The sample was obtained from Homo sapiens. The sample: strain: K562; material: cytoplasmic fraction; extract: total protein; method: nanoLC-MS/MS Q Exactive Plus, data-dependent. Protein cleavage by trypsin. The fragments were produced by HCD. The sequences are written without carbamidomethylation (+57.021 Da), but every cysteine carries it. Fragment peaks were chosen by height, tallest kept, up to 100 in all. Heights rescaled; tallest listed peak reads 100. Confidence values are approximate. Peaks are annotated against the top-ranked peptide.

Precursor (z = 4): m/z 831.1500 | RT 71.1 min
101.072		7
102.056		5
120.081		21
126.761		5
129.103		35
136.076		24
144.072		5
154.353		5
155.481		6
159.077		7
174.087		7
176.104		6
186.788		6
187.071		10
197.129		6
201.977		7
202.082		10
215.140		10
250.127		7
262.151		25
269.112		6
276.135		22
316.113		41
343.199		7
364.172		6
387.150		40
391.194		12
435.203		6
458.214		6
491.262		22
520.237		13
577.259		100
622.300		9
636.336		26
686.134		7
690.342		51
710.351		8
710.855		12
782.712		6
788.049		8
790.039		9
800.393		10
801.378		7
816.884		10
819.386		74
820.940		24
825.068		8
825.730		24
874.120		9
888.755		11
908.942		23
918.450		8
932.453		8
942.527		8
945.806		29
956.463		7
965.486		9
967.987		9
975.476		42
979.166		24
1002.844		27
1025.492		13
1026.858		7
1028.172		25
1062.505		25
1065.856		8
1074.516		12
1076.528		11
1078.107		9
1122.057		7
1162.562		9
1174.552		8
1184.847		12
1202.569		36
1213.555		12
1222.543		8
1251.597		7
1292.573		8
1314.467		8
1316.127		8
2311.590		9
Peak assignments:
mz,ion
577.259,y5
819.386,y7
690.342,y6
975.476,y9
316.113,int GEE
636.336,b11(2+)
1062.505,y10
262.151,y2
491.262,b4
276.135,b2
120.081,imm(F)
520.237,y4
391.194,y3
800.393,b7
1316.127,b25(2+)
918.450,y8
801.378,y7-18
956.463,b18-17(2+)
101.072,imm(Q)
1251.597,b24(2+)
782.712,b22(3+)
102.056,imm(E)
Putative IDs:
1. FQKSPPDLKETPGTLSSDTNDSGVELGEESR at M+1 [probable, 85%]
2. something unlisted [outside chance, 15%]
Formula: C139H222N38O56; Cleavages seen: 13 of 30; Species: Homo sapiens